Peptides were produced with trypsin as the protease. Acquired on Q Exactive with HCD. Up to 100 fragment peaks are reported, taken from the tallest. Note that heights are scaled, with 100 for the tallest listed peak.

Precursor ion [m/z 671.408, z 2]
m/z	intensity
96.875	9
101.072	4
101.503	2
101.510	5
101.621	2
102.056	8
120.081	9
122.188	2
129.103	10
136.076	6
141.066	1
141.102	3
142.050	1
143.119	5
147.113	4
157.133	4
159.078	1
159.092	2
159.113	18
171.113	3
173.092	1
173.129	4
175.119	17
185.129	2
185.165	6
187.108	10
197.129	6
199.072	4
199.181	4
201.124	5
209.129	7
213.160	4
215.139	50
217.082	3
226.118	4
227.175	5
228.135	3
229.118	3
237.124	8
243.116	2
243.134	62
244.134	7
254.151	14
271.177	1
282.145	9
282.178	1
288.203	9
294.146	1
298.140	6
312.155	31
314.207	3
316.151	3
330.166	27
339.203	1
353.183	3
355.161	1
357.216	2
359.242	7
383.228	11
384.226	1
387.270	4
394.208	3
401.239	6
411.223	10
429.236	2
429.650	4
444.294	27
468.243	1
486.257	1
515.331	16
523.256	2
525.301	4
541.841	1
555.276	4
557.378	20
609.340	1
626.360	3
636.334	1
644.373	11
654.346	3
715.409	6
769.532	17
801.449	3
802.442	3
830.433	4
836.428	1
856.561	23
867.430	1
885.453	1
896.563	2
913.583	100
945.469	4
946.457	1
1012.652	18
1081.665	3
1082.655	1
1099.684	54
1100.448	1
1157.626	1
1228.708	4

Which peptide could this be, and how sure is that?
LESVGSVLLGVLR
Est. probability: 99%

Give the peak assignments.
m/z 102.056: imm(E)
m/z 143.119: internal LG-CO
m/z 159.113: internal SV-CO
m/z 171.113: internal LG
m/z 175.119: y1
m/z 185.165: internal VL-CO
m/z 187.108: internal SV
m/z 199.072: internal ES-H2O
m/z 199.181: internal LL-CO
m/z 213.160: internal VL
m/z 215.139: a2
m/z 217.082: internal ES
m/z 227.175: internal LL
m/z 243.134: b2
m/z 271.177: y2-NH3
m/z 288.203: y2
m/z 298.140: internal ESV-H2O
m/z 312.155: b3-H2O
m/z 316.151: internal ESV
m/z 330.166: b3
m/z 357.216: internal GSVL
m/z 387.270: y3
m/z 401.239: a4
m/z 411.223: b4-H2O
m/z 429.236: b4
m/z 444.294: y4
m/z 468.243: b5-H2O
m/z 486.257: b5
m/z 555.276: b6-H2O
m/z 557.378: y5
m/z 654.346: b7-H2O
m/z 769.532: y7
m/z 856.561: y8
m/z 896.563: y9-NH3
m/z 913.583: y9
m/z 1012.652: y10
m/z 1081.665: y11-H2O
m/z 1082.655: y11-NH3
m/z 1099.684: y11

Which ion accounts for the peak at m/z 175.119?
Peak m/z 175.119 -> y1: the last residue (R), charge 1+.